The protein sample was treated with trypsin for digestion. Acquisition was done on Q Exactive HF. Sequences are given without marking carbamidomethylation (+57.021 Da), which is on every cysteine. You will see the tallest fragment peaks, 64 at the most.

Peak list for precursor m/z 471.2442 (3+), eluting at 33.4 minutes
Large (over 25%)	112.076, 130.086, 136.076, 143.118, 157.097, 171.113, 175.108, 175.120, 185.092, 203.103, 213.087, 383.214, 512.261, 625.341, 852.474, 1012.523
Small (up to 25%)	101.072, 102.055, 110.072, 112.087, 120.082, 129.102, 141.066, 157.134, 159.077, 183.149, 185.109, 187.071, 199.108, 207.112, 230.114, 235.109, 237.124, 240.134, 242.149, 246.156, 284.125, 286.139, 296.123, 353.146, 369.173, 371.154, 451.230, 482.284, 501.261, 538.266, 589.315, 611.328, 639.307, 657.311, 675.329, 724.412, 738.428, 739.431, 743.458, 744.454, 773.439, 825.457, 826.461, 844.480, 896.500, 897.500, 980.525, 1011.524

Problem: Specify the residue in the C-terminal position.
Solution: Arginine, symbol R.

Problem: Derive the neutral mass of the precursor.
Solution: Applying (m/z − 1.00728) × 3 yields 1410.711 Da.

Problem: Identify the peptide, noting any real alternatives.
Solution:
- TTTPDASLLEHAR - 99%

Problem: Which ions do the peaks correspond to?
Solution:
m/z 185.092: b2-H2O
m/z 175.108: a2
m/z 175.120: y1
m/z 512.261: y4
m/z 625.341: y5
m/z 383.214: y3
m/z 203.103: b2
m/z 110.072: H immonium
m/z 286.139: b3-H2O
m/z 284.125: int PDA
m/z 246.156: y2
m/z 102.055: E immonium
m/z 825.457: y7
m/z 738.428: y6
m/z 896.500: y8
m/z 451.230: int LEHA
m/z 1011.524: y9
m/z 112.087: R-NH3 immonium